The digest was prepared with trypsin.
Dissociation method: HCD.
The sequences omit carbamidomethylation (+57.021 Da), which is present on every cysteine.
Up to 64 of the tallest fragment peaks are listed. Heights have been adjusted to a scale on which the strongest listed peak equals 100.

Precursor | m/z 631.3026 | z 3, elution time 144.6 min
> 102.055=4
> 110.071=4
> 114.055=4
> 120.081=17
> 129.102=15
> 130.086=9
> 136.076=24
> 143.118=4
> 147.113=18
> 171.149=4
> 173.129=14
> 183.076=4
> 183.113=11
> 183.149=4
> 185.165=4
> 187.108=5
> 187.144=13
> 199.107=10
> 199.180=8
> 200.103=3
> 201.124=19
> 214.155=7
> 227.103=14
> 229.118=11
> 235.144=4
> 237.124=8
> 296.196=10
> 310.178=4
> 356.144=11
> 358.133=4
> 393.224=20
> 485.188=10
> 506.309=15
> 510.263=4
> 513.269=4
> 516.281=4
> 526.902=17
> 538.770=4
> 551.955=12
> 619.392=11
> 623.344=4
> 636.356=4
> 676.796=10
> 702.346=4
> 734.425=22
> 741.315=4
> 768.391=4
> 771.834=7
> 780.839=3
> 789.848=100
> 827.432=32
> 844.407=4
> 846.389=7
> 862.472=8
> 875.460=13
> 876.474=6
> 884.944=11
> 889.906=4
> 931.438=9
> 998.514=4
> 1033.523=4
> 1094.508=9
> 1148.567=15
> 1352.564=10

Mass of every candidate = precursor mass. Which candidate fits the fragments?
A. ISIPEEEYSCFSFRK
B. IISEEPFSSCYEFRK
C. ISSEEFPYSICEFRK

The answer is A. b and y ion matches: 10 for A, 3 for B and 4 for C.

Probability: 0.99
Peak assignments:
102.06  Imm-E
120.08  Imm-F
129.10  y_1-H2O
130.09  y_1-NH3
136.08  Imm-Y
147.11  y_1
173.13  a_2
183.11  b_2-H2O
199.11  internal PE-CO
201.12  b_2
227.10  internal PE
296.20  b_3-H2O
356.14  internal PEE
485.19  internal PEEE
526.90  y_12^3
676.80  y_10^2
741.32  y_11^2
780.84  y_12-H2O^2
789.85  y_12^2
844.41  y_6
846.39  y_13^2
889.91  y_14^2
931.44  y_7
1094.51  y_8